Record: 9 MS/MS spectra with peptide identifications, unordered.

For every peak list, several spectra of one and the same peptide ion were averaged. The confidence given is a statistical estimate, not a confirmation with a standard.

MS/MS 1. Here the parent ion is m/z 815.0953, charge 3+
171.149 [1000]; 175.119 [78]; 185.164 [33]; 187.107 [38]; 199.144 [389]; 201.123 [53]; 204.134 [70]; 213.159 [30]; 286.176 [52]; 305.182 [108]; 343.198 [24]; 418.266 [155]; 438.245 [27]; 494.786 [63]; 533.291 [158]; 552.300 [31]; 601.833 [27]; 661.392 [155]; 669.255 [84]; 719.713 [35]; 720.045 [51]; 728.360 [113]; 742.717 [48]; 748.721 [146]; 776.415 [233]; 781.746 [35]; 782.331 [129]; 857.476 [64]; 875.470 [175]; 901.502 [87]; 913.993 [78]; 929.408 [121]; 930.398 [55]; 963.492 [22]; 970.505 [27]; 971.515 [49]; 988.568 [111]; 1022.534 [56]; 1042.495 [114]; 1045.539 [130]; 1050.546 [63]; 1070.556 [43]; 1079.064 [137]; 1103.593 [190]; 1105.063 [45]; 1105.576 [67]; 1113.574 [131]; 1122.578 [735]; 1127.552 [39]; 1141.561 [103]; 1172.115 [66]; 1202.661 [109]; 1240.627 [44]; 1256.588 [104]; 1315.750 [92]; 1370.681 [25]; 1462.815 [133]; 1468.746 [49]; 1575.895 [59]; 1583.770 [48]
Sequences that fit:
- VVSGGTDN[Deamidated]HLFLVDLVDKN[Deamidated]LTGK: 99%
Formula: C108H175N27O37 | Calculated mass: 2442.2642 Da | Matched intensity: 55%
Marked peaks: 204.13 -> y2+; 305.18 -> y3+; 418.27 -> y4+; 533.29 -> y5+; 661.39 -> y6+; 776.42 -> y7+; 438.25 -> y8++; 988.57 -> y9+; 494.79 -> y9++; 1103.59 -> y10+; 552.30 -> y10++; 1202.66 -> y11+; 601.83 -> y11++; 1315.75 -> y12+; 1462.82 -> y13+; 1575.90 -> y14+; 1022.53 -> y18++; 720.05 -> y20+++; 199.14 -> b2+; 286.18 -> b3+; 343.20 -> b4+; 728.36 -> b14++; 187.11 -> y2-NH3+; 201.12 -> y4-NH3++; 857.48 -> y8-H2O+; 963.49 -> y17-NH3++; 1070.56 -> y20-H2O++; 171.15 -> a2+; 185.16 -> internal LV-CO; 213.16 -> internal LV

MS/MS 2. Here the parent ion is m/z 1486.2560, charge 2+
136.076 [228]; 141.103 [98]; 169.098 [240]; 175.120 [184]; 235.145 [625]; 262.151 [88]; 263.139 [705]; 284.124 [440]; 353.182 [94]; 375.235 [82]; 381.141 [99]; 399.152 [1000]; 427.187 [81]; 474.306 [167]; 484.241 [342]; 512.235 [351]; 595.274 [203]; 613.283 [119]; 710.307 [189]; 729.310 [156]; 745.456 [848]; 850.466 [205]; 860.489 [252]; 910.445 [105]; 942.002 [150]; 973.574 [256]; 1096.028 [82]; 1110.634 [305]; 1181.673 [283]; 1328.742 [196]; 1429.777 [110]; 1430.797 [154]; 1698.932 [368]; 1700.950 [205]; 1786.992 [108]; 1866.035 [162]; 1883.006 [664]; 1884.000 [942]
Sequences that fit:
- VYVPADDLTDPSPATTFAHLDATVVLSR: 99%
Formula: C133H207N33O44 | Calculated mass: 2970.4975 Da | Matched intensity: 82%
Marked peaks: 175.12 -> y1+; 262.15 -> y2+; 375.24 -> y3+; 474.31 -> y4+; 745.46 -> y7+; 860.49 -> y8+; 973.57 -> y9+; 1110.63 -> y10+; 1181.67 -> y11+; 1328.74 -> y12+; 1429.78 -> y13+; 1698.93 -> y16+; 1883.01 -> y18+; 942.00 -> y18++; 263.14 -> b2+; 235.15 -> a2+; 141.10 -> internal PA-CO; 169.10 -> internal PA; 284.12 -> internal PAD; 353.18 -> internal PSPA; 399.15 -> internal PADD; 512.24 -> internal PADDL; 613.28 -> internal PADDLT; 136.08 -> imm(Y); 1430.80 -> y13+ isotope; 1884.00 -> y18+ isotope

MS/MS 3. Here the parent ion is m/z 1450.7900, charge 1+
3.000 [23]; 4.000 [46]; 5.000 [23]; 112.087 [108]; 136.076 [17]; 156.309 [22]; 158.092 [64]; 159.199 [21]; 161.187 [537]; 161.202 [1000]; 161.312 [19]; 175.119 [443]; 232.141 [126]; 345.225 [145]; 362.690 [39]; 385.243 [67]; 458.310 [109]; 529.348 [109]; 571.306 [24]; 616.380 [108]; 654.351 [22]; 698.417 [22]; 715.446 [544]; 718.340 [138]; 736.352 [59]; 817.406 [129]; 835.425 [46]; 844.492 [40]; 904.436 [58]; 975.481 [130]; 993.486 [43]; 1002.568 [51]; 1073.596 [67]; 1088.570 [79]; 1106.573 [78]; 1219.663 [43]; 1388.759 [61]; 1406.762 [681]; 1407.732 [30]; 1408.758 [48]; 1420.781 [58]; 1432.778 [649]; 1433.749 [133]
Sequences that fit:
- YTLAGTEVSALLGR: 99%
Formula: C64H107N17O21 | Calculated mass: 1449.7827 Da | Matched intensity: 57%
Marked peaks: 175.12 -> y1+; 232.14 -> y2+; 345.23 -> y3+; 458.31 -> y4+; 529.35 -> y5+; 616.38 -> y6+; 715.45 -> y7+; 844.49 -> y8+; 1002.57 -> y10+; 1073.60 -> y11+; 736.35 -> b7+; 835.43 -> b8+; 993.49 -> b10+; 1106.57 -> b11+; 1219.66 -> b12+; 698.42 -> y7-NH3+; 718.34 -> b7-H2O+; 817.41 -> b8-H2O+; 904.44 -> b9-H2O+; 975.48 -> b10-H2O+; 1088.57 -> b11-H2O+; 1432.78 -> precursor-H2O+; 1433.75 -> precursor-NH3+; 385.24 -> internal SALL; 112.09 -> imm(R-NH3); 136.08 -> imm(Y)

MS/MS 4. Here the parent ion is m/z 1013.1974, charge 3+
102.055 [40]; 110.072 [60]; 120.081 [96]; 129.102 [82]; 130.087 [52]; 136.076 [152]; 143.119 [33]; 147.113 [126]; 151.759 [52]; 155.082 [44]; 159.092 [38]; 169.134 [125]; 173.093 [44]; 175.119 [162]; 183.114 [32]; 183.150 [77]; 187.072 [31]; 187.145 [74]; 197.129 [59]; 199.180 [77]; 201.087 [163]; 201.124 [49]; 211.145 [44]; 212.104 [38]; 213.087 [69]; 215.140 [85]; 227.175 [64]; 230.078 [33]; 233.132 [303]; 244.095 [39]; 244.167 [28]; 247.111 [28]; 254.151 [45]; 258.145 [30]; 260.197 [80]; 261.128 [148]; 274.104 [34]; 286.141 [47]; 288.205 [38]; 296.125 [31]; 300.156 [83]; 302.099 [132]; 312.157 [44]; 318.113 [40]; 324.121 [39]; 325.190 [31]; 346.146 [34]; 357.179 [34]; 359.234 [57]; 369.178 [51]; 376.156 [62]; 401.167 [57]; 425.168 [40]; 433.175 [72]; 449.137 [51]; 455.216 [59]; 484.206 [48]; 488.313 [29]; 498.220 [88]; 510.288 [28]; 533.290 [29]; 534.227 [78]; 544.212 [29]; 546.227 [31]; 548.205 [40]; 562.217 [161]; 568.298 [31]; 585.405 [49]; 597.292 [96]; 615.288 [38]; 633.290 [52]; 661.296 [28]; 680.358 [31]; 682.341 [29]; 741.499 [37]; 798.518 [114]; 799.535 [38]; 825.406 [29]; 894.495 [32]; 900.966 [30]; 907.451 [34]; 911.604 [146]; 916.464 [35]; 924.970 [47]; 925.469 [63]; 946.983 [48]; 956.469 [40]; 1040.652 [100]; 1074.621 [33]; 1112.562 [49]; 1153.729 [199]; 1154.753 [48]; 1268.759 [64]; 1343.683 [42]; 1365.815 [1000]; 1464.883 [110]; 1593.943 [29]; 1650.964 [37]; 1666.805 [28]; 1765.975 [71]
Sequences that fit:
- D[Carboxy]TARGLYAHMLNGEVPDLELGGVLIALR: 99%
Formula: C133H217N37O42S | Calculated mass: 3036.5703 Da | Matched intensity: 38%
Marked peaks: 175.12 -> y1+; 288.21 -> y2+; 359.23 -> y3+; 585.41 -> y5+; 741.50 -> y7+; 798.52 -> y8+; 911.60 -> y9+; 1040.65 -> y10+; 1153.73 -> y11+; 1268.76 -> y12+; 1365.82 -> y13+; 1464.88 -> y14+; 1593.94 -> y15+; 1650.96 -> y16+; 286.14 -> internal GEV; 300.16 -> internal ELG; 312.16 -> internal VPD; 357.18 -> internal ELGG; 455.22 -> internal PDLE; 568.30 -> internal PDLEL; 102.06 -> imm(E); 110.07 -> imm(H); 136.08 -> imm(Y)

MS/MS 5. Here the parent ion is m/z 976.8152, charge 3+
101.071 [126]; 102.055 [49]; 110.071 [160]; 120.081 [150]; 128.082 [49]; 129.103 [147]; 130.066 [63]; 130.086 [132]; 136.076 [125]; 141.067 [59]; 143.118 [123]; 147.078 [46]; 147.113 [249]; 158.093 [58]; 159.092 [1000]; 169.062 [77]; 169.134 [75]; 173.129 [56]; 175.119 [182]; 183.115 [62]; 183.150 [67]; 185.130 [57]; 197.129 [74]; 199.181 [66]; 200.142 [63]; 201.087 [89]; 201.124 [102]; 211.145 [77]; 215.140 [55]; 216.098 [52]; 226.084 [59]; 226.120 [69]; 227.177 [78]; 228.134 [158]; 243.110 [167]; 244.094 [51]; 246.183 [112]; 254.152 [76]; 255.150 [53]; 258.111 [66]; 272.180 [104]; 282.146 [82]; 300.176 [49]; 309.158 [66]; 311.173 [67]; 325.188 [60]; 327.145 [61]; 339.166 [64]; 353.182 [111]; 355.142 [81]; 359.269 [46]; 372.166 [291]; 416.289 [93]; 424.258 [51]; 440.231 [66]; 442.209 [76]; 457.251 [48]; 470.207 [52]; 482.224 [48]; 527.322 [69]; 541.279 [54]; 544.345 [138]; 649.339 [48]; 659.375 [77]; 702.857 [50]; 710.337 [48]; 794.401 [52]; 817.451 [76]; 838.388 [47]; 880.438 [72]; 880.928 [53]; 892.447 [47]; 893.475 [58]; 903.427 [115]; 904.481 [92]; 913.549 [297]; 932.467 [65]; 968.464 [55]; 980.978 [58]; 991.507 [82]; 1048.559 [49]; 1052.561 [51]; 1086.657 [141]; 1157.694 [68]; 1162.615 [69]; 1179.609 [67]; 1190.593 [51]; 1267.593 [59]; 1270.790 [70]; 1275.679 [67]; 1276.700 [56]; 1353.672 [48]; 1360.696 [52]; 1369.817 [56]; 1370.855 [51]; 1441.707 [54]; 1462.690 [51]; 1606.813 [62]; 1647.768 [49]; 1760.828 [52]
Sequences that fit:
- ANWLNQLQSLLGQSSSSTSSSADQGLVK + a sodium ion in place of a proton (+21.982 Da) (site open): 90%
Marked peaks: 147.11 -> y1+; 246.18 -> y2+; 359.27 -> y3+; 416.29 -> y4+; 544.35 -> y5+; 1462.69 -> y15+; 1647.77 -> y17+; 1760.83 -> y18+; 880.93 -> y18++; 980.98 -> y20++; 372.17 -> b3+; 129.10 -> y1-H2O+; 130.09 -> y1-NH3+; 527.32 -> y5-NH3+; 169.06 -> b2-NH3+; 355.14 -> b3-NH3+; 710.34 -> b6-NH3+; 158.09 -> a2+; 101.07 -> imm(Q); 159.09 -> imm(W)

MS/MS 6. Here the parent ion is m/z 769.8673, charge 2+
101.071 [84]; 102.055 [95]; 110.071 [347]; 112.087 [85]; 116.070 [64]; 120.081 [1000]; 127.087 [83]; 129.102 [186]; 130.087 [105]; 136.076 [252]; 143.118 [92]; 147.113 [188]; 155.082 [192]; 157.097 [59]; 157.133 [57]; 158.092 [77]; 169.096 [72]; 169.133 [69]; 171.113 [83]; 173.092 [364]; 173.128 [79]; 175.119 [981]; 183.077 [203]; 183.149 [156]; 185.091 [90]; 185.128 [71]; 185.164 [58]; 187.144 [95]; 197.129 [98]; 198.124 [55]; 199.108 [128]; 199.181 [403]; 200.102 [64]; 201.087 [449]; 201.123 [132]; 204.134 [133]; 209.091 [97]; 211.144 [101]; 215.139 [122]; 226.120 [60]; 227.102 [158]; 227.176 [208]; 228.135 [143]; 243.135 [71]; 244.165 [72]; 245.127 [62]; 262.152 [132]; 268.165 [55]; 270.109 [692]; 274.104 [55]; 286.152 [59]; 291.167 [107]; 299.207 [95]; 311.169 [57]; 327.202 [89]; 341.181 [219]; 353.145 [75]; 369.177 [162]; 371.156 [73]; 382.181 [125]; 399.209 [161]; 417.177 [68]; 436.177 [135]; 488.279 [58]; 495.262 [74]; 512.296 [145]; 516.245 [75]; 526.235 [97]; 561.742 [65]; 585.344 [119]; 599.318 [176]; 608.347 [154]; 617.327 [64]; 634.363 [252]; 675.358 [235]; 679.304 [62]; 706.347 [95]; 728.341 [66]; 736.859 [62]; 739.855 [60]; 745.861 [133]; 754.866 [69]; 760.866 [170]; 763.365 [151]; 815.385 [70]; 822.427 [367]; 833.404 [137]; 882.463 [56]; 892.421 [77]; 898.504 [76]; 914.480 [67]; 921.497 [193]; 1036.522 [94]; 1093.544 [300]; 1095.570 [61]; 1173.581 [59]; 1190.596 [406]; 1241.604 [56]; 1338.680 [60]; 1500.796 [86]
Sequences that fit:
- EAF[Deamidated]PGDVFYLHSR: 99%
Formula: C72H99N17O21 | Calculated mass: 1537.7201 Da | Matched intensity: 51%
Marked peaks: 175.12 -> y1+; 262.15 -> y2+; 399.21 -> y3+; 512.30 -> y4+; 675.36 -> y5+; 822.43 -> y6+; 921.50 -> y7+; 1036.52 -> y8+; 1093.54 -> y9+; 1190.60 -> y10+; 201.09 -> b2+; 158.09 -> y1-NH3+; 245.13 -> y2-NH3+; 382.18 -> y3-NH3+; 1173.58 -> y10-NH3+; 183.08 -> b2-H2O+; 102.06 -> a1+; 173.09 -> a2+; 760.87 -> precursor-H2O++; 127.09 -> internal PG-CO; 155.08 -> internal PG; 270.11 -> internal PGD; 369.18 -> internal PGDV; 516.25 -> internal PGDVF; 679.30 -> internal PGDVFY; 110.07 -> imm(H); 112.09 -> imm(R-NH3); 120.08 -> imm(F); 136.08 -> imm(Y)

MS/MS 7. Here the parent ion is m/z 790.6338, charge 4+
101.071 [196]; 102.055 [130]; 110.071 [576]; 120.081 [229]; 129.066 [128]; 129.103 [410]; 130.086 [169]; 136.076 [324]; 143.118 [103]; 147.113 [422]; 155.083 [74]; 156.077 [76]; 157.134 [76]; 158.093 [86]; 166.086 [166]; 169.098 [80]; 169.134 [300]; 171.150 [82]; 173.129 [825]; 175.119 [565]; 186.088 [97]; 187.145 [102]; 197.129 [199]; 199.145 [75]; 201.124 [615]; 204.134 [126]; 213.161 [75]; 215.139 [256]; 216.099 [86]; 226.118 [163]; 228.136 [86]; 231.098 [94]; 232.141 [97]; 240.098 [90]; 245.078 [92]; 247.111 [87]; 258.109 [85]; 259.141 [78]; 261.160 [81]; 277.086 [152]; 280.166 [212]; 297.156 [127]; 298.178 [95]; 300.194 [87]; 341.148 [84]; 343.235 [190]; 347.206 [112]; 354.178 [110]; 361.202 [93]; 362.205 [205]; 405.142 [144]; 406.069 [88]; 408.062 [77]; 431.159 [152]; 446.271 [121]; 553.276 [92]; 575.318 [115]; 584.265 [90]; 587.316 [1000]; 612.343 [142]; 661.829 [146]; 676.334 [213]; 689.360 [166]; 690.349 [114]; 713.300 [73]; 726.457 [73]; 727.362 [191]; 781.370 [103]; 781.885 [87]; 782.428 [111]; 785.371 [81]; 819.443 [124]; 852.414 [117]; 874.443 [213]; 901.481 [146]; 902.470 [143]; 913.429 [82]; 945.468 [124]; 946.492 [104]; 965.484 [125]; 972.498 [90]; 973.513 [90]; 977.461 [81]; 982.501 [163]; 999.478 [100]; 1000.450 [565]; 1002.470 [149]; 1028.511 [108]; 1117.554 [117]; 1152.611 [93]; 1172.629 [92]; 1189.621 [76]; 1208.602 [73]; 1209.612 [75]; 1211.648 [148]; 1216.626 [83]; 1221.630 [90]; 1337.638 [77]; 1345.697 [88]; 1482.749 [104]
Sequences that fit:
- CLVMEQMGLVVEAHHHEVATAGQNEVATR: 90%
Formula: C132H215N41O43S3 | Calculated mass: 3158.5060 Da | Matched intensity: 19%
Marked peaks: 175.12 -> y1+; 347.21 -> y3+; 446.27 -> y4+; 575.32 -> y5+; 689.36 -> y6+; 874.44 -> y8+; 945.47 -> y9+; 1117.55 -> y11+; 1216.63 -> y12+; 1345.70 -> y13+; 1482.75 -> y14+; 1028.51 -> y19++; 158.09 -> y1-NH3+; 259.14 -> y2-NH3+; 101.07 -> imm(Q); 102.06 -> imm(E); 110.07 -> imm(H)

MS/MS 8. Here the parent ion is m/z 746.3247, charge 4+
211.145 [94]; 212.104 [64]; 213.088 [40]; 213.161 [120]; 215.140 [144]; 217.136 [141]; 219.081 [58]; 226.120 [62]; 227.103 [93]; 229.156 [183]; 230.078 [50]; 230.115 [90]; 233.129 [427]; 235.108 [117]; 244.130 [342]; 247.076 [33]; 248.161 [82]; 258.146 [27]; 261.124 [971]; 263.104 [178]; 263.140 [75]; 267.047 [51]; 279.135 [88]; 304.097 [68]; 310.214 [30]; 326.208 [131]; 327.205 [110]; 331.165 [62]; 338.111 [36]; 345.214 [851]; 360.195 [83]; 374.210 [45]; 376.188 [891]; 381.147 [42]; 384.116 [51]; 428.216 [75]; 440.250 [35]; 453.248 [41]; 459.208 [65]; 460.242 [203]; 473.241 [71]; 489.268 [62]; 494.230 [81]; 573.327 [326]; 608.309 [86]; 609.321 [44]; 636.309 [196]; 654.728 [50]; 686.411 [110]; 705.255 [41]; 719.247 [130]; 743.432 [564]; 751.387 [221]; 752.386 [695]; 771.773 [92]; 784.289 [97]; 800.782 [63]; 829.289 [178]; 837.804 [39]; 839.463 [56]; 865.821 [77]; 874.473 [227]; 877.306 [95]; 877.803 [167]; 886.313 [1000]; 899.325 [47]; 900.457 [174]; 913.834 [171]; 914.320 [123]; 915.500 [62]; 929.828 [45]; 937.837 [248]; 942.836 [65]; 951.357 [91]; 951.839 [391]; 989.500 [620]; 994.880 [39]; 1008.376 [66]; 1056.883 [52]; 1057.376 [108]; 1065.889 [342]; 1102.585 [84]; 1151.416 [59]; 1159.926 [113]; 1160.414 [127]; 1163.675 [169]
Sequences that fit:
- GGDGNYGYNAATEEYGNM[Oxidation]IDMGILDPTK: 90%
Formula: C126H188N32O48S2 | Calculated mass: 2981.2695 Da | Matched intensity: 28%
Marked peaks: 248.16 -> y2+; 345.21 -> y3+; 460.24 -> y4+; 573.33 -> y5+; 686.41 -> y6+; 743.43 -> y7+; 874.47 -> y8+; 989.50 -> y9+; 1102.59 -> y10+; 230.08 -> b3+; 784.29 -> b8+; 327.21 -> y3-H2O+; 384.12 -> b5-NH3+; 951.36 -> b10-H2O+; 226.12 -> internal AAT-H2O; 244.13 -> internal AAT; 304.10 -> internal DMG

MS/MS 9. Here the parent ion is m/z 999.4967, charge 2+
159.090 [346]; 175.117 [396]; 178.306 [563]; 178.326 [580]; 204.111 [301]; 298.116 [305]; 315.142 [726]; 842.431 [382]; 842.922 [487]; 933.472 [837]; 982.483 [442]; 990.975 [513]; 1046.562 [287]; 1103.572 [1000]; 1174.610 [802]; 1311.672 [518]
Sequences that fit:
- WQVGTDHAGIATQMVVER: 90%
Formula: C86H136N26O27S | Calculated mass: 1996.9789 Da | Matched intensity: 78%
Marked peaks: 175.12 -> y1+; 933.47 -> y8+; 1046.56 -> y9+; 1103.57 -> y10+; 1174.61 -> y11+; 1311.67 -> y12+; 842.43 -> y16++; 315.14 -> b2+; 298.12 -> b2-NH3+; 990.98 -> precursor-NH3++; 159.09 -> imm(W); 842.92 -> y16++ isotope

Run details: In terms of species, the sample is from Escherichia coli. Fragmentation used: HCD.